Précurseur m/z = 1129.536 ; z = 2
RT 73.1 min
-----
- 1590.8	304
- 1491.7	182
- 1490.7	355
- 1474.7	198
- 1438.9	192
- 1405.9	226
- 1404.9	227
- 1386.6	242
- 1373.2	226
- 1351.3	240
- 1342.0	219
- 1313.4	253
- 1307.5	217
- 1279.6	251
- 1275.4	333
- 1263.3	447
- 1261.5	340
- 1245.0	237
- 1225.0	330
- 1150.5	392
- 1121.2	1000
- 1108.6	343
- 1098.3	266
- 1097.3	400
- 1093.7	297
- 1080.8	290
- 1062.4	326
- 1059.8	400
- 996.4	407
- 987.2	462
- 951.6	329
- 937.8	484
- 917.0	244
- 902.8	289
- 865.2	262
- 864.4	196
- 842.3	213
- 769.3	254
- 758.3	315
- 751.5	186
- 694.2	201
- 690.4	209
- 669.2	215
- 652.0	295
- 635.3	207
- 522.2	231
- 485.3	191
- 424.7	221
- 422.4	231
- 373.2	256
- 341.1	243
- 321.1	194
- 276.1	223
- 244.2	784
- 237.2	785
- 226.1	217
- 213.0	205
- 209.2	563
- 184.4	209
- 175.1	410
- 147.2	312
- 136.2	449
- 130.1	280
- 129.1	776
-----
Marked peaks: y1 at 175.1 | y3 at 485.3 | y6 at 758.3 | y8 at 987.2 | y9 at 1150.5 | y10 at 1263.3 | y12 at 1490.7 | b2 at 237.2 | b5 at 522.2 | b6 at 669.2 | b10 at 1108.6 | y2-NH3 at 321.1 | y15-H2O 2+ at 917.0 | b3-H2O at 276.1 | b7-NH3 at 751.5 | b8-H2O at 864.4 | b8-NH3 at 865.2 | a2 at 209.2 | immonium Y at 136.2 | y12 iso1 at 1491.7
Possible identities:
1. HVGNNFVNIIYNDSGEFYR	0.99
Modified residues: none
Source protein: Tuberin (tsc2.L, A0A8J1LV85)

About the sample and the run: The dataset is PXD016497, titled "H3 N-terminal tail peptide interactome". Origin (species): Xenopus laevis. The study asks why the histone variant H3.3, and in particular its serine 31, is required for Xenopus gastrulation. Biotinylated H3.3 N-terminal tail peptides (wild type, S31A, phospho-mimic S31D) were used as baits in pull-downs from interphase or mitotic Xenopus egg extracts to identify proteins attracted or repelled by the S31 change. Sample details: material: egg extract; extract: biotinylated H3.3 N-terminal tail peptide pull-down, streptavidin beads. The proteins underwent trypsin digestion. Recorded with HCD fragmentation (instrument: Orbitrap Fusion). MS2 resolution: low (0.5 m/z tolerance).